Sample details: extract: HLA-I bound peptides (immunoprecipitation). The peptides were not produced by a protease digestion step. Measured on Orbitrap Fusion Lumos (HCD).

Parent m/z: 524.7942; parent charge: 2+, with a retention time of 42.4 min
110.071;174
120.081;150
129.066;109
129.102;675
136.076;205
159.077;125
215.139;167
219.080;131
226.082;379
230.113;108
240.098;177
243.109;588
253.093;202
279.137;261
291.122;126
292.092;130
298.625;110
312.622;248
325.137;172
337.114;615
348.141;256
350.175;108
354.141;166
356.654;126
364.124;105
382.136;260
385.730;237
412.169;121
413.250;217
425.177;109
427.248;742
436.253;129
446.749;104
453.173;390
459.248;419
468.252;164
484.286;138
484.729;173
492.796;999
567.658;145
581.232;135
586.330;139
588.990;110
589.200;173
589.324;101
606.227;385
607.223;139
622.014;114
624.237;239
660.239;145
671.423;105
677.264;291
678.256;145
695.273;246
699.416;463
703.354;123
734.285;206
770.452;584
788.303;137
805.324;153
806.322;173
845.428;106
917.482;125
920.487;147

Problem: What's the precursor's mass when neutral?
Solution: Evaluating 2 × (m/z − 1.00728) gives 1047.574 Da.

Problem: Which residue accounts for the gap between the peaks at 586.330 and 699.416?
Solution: The spacing comes out at 113.086. That corresponds to leucine or isoleucine (L/I), residue mass 113.084.

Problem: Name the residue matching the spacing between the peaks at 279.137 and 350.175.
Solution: For a gap of 71.038, the match is alanine (A), with residue mass 71.037.

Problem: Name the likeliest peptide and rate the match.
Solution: KTREAIAM[Oxidation]L
Conf.: 0.99

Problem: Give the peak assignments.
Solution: 215.139 [y2-CH4SO], 279.137 [y2], 350.175 [y3], 385.730 [b7 2+], 459.248 [b8 2+], 492.796 [p-CH4SO 2+], 586.330 [b5], 671.423 [a6], 699.416 [b6], 770.452 [b7], 917.482 [b8], 920.487 [y8]

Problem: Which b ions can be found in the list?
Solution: b5, b6, b7 and b8.

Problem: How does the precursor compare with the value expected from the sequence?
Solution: The computed m/z is 524.7946; the error is therefore -0.8 ppm.

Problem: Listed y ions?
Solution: y2, y3 and y8.